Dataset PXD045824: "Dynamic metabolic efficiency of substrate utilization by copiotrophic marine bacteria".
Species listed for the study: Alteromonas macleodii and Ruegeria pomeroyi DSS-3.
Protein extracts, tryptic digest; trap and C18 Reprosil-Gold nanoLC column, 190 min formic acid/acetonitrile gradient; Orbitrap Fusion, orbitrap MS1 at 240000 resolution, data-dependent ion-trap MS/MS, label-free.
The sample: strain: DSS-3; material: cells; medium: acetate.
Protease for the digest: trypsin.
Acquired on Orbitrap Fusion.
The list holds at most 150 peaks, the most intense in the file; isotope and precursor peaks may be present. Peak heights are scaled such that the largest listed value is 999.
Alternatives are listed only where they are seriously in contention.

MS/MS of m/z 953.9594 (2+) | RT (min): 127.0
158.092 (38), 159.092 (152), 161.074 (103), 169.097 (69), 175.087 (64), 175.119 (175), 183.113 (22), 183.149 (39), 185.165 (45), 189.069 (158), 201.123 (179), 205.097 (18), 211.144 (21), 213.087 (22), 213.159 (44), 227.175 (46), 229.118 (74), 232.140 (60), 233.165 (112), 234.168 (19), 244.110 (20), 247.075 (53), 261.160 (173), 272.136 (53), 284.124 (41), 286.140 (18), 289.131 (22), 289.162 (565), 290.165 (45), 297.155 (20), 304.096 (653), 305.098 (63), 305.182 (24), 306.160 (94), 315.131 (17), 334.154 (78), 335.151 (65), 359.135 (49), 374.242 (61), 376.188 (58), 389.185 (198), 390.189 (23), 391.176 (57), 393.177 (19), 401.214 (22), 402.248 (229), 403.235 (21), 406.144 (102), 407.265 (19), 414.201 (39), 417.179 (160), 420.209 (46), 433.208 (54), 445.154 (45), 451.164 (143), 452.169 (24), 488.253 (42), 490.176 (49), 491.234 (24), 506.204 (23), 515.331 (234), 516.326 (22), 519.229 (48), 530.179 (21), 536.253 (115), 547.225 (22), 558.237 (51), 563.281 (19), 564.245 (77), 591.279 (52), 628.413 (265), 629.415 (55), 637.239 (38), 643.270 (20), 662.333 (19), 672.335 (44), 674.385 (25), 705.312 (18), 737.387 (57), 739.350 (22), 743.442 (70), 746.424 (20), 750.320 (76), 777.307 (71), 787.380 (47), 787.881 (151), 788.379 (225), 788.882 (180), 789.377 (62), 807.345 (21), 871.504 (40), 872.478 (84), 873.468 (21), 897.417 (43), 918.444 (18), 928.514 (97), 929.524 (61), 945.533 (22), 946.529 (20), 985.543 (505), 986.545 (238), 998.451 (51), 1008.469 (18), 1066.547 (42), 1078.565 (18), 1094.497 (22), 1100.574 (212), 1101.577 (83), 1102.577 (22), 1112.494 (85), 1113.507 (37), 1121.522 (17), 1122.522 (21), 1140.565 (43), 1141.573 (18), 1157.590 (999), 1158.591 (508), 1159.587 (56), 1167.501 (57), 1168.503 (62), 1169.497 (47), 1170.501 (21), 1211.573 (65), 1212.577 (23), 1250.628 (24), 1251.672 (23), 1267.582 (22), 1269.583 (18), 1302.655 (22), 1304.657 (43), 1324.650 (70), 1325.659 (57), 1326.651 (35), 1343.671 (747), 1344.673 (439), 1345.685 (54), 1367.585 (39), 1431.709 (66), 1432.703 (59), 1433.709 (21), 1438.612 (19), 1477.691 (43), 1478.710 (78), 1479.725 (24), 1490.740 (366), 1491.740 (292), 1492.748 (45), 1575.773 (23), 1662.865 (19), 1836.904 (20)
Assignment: GMDIFWGDGGQDILIGGR
Estimated confidence: 0.99
Formula: C84H127N23O26S
Calculated mass: 1905.9043 Da
Precursor error: -0.0 ppm
Matched intensity: 71%
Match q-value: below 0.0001
Protein match: PaxA, putative (SPO0227, Q5LX13)
Location: 306-323
Protein's organism: Ruegeria pomeroyi
Precursor neutral mass: 1905.904 Da
Residues the ladder does not order: G1-M2
What each peak is: y1 = 175.119 | y2 = 232.140 | y3 = 289.162 | y4 = 402.248 | y5 = 515.331 | y6 = 628.413 | y7 = 743.442 | y8 = 871.504 | y9 = 928.514 | y10 = 985.543 | y11 = 1100.574 | y12 = 1157.590 | y13 = 1343.671 | y13++ = 672.335 | y14 = 1490.740 | b2 = 189.069 | b3 = 304.096 | b4 = 417.179 | b5 = 564.245 | b6 = 750.320 | b7 = 807.345 | y1-NH3 = 158.092 | y3-NH3 = 272.136 | y12-NH3 = 1140.565 | a2 = 161.074 | a4 = 389.185 | a5 = 536.253 | int. DI-CO = 201.123 | int. IL = 227.175 | int. DI = 229.118 | int. IF-CO = 233.165 | int. WG = 244.110 | int. MD = 247.075 | int. IF = 261.160 | int. FW-CO = 306.160 | int. FW = 334.154 | int. WGD = 359.135 | int. DIF = 376.188 | int. FWG = 391.176 | int. GQDI = 414.201 | int. FWGD = 506.204 | imm(W) = 159.092 | int. IF-CO isotope = 234.168 | y3 isotope = 290.165 | b3 isotope = 305.098 | a4 isotope = 390.189 | y6 isotope = 629.415 | y9 isotope = 929.524 | y10 isotope = 986.545 | y11 isotope = 1101.577 | y11 2nd isotope = 1102.577 | y12-NH3 isotope = 1141.573 | y12 isotope = 1158.591 | y12 2nd isotope = 1159.587 | y13 isotope = 1344.673 | y13 2nd isotope = 1345.685 | y14 isotope = 1491.740 | y14 2nd isotope = 1492.748